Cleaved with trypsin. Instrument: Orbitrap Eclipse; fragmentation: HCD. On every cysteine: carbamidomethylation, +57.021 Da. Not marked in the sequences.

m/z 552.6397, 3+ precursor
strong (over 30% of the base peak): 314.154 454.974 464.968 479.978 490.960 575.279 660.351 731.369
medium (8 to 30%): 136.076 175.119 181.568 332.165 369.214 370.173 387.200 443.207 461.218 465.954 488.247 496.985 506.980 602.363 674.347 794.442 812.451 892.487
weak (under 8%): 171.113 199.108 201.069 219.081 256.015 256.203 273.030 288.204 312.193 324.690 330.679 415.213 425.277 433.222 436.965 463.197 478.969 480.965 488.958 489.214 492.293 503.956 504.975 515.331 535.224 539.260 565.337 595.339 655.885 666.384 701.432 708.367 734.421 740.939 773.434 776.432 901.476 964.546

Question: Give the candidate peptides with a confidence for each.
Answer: PTLIGTTAGLGVSTPDR (confidence 99%)

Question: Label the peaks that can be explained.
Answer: 171.113 a2; 175.119 y1; 199.108 b2; 312.193 b3; 370.173 y3-NH3; 387.200 y3; 425.277 b4; 488.247 y4; 565.337 b6-H2O; 575.279 y5; 666.384 b7-H2O; 674.347 y6; 731.369 y7; 794.442 b9-H2O; 812.451 b9; 901.476 y9; 964.546 b11-H2O

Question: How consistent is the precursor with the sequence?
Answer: Against the calculated m/z of 552.6369, the error is +5.0 ppm.

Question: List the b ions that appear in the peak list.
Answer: b2, b3, b4 and b9.

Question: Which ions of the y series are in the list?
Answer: y1, y3, y4, y5, y6, y7 and y9.

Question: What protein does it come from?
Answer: Branched-chain-amino-acid aminotransferase, cytosolic (BAT2, P47176), residues 145 to 161.